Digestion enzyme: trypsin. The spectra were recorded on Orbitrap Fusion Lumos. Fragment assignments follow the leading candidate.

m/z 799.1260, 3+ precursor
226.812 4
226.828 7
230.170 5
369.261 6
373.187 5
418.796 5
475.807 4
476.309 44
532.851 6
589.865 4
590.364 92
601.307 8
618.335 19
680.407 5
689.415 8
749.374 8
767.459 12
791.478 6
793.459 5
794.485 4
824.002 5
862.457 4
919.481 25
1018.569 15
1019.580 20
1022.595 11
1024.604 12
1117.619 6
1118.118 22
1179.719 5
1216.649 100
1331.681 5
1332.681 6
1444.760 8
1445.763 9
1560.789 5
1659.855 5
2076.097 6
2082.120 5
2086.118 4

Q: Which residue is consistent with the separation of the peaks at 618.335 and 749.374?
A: Observed 131.039, residue mass 131.040, matched to methionine (M).

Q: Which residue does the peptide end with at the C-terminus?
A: That is arginine (R).

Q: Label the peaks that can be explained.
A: 369.261 b1²⁺ | 373.187 internal-PFQ | 418.796 b2²⁺ | 476.309 b3²⁺ | 532.851 b4²⁺ | 590.364 b5²⁺ | 601.307 y5-NH3 | 618.335 y5 | 680.407 b7-H2O²⁺ | 689.415 b7²⁺ | 749.374 y6 | 767.459 b9²⁺ | 824.002 b10²⁺ | 862.457 y7 | 919.481 y8 | 1179.719 b5 | 1216.649 y11 | 1331.681 y12 | 1332.681 y12 iso1 | 1444.760 y13 | 1445.763 y13 iso1

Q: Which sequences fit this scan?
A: [+304.2071]-K[+304.2071]VDIDPTVGLMPFQAR
P(correct): 99%
Not ruled out: none in contention